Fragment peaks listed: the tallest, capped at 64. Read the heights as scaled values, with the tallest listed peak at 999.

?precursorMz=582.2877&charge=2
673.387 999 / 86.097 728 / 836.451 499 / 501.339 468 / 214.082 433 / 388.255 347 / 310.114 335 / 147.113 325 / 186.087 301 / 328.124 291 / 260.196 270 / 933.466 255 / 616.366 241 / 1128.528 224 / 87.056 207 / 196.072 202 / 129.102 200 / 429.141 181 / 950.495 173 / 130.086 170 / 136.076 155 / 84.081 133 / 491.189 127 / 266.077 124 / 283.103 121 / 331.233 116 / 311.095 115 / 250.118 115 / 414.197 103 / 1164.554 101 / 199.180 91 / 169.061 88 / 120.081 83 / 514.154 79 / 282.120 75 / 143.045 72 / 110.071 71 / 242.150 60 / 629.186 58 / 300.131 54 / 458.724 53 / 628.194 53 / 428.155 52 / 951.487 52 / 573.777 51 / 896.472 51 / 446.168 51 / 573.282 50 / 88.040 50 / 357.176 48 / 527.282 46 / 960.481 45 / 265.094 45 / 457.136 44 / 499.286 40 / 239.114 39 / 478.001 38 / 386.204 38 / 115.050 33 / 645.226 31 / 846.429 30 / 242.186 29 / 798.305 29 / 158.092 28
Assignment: (fo)-NANYGDLGALK
Reliability: 0.85
Competing matches: something else, probability 0.15
Calculated mass: 1162.5619 Da
Matched intensity: 77%
Bond coverage: 10 of 10
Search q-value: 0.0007
Observed mass: 1162.561 Da
Explained peaks: immonium K-17 at 84.081; immonium L/I at 86.097; immonium N at 87.056; immonium D at 88.040; a1 at 115.050; y1-18 at 129.102; y1-17 at 130.086; immonium Y at 136.076; b1 at 143.045; y1 at 147.113; a2 at 186.087; b2-18 at 196.072; b2 at 214.082; int. LGA at 242.150; y2-18 at 242.186; y2 at 260.196; a3 at 300.131; b3-18 at 310.114; b3-17 at 311.095; b3 at 328.124; y3 at 331.233; int. DLGA at 357.176; y4 at 388.255; b4 at 491.189; y5 at 501.339; precursor-18^2 at 573.282; precursor-17^2 at 573.777; y6 at 616.366; b6-18 at 645.226; y7 at 673.387; y8 at 836.451; y9-17 at 933.466; y9 at 950.495

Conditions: The sample was prepared from Flavobacterium johnsoniae. The proteins underwent trypsin digestion. Spectra from Q Exactive Plus. Note that fragments of known charge are reported as if singly charged.